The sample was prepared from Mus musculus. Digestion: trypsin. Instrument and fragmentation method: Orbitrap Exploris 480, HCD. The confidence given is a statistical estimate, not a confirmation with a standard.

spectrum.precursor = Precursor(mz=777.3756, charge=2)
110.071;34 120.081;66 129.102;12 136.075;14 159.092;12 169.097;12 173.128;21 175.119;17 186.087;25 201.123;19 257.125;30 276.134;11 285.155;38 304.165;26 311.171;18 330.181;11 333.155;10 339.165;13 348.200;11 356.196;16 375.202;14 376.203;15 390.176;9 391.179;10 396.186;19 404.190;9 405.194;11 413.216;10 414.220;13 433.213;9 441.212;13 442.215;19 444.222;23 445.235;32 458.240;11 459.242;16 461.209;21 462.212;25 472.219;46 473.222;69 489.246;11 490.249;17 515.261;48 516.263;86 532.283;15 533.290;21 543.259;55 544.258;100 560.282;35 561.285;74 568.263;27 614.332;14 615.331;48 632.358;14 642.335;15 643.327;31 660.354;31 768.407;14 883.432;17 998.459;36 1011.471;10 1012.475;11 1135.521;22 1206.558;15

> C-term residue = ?
Arginine (R)

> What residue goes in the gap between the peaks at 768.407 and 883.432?
Subtraction gives 115.025, which matches the residue mass of aspartate (D) (115.027).

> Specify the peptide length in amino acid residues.
It has 13 residues.

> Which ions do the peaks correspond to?
175.119: y1 +R, 768.407: y6, 883.432: y7 +D, 442.215: y7++, 998.459: y8 +D, 1135.521: y9 +H, 568.263: y9++, 1206.558: y10 +A, 201.123: b2 +SL, 433.213: y7-H2O++, 330.181: b3-H2O, 173.128: a2, 110.071: imm(H), 120.081: imm(F), 136.075: imm(Y)

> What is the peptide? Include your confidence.
SLFAHDDSVMYLR, almost certain